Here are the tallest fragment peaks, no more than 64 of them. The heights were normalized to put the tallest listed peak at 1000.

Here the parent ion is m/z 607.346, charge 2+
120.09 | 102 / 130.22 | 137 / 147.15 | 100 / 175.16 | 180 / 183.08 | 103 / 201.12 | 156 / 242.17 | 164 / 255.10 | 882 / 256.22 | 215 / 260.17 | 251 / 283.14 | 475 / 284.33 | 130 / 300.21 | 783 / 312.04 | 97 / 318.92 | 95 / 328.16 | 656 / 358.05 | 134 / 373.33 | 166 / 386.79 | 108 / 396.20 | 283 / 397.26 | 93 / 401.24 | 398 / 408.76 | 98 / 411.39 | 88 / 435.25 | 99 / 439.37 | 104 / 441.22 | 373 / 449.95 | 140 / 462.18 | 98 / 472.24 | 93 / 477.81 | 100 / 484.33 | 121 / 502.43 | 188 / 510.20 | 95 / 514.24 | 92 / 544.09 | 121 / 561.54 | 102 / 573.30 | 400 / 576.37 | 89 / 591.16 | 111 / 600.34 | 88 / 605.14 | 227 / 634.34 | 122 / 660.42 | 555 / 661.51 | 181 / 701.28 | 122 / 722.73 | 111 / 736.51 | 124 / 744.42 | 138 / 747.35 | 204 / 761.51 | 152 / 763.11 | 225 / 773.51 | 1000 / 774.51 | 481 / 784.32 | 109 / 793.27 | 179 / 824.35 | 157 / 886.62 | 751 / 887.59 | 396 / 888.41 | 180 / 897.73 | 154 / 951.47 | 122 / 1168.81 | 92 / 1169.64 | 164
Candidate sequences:
- C[Nethylmaleimide]VLLSAELLK (prob. 75%)
- C[Nethylmaleimide]VLLSAEILK (prob. 25%)
Interpreted peaks (top candidate):
y1	147.15
a1	201.12
y2-H2O	242.17
y2	260.17
a2	300.21
b2	328.16
y3	373.33
b3	441.22
y4-H2O or y9-H2O++	484.33
y4	502.43
y5	573.30
y6	660.42
y6 M+1	661.51
y7	773.51
y7 M+1	774.51
y8	886.62
y8 M+1	887.59

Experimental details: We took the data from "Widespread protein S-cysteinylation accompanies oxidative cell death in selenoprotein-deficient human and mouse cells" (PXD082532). Species in the dataset: Homo sapiens and Mus musculus. Recorded for this sample: extract: in-gel tryptic digest. For digestion, trypsin was used. Data were collected with HCD fragmentation on Orbitrap Fusion Lumos. The fragment scans are low resolution (about ±0.5 m/z).